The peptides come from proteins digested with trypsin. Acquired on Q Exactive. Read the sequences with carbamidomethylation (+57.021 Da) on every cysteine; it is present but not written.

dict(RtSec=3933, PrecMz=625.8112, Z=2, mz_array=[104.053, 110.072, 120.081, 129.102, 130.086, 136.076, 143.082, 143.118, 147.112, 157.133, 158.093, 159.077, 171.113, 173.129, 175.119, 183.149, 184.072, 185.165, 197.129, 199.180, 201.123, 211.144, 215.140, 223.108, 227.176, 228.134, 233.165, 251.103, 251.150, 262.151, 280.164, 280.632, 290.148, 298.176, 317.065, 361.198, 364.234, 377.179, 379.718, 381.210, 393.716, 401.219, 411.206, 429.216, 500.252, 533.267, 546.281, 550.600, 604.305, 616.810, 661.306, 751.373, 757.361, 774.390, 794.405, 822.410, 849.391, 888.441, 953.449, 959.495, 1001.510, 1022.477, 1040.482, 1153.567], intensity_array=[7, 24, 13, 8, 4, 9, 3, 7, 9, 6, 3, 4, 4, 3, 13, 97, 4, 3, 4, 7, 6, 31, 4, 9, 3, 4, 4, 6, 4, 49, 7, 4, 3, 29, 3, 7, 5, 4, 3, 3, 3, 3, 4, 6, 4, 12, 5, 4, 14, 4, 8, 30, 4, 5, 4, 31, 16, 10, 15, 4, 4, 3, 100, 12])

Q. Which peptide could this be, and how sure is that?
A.
  PISMAFAGVDSR, 99%

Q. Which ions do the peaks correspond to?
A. imm(M) = 104.053; imm(F) = 120.081; y1-NH3 = 158.093; internal-IS-CO = 173.129; y1 = 175.119; a2 = 183.149; internal-IS = 201.123; b2 = 211.144; internal-AGV = 228.134; y2 = 262.151; b3-H2O = 280.164; internal-AFA = 290.148; b3 = 298.176; y3 = 377.179; a4 = 401.219; b4-H2O = 411.206; b4 = 429.216; b5 = 500.252; y5 = 533.267; y6 = 604.305; precursor-H2O++ = 616.810; y7 = 751.373; y8 = 822.410; y9 = 953.449; y10-H2O = 1022.477; y10 = 1040.482; y11 = 1153.567

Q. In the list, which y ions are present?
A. y1, y2, y3, y5, y6, y7, y8, y9, y10 and y11.

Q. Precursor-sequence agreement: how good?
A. The calculated m/z comes out at 625.8135, for an error of -3.7 ppm.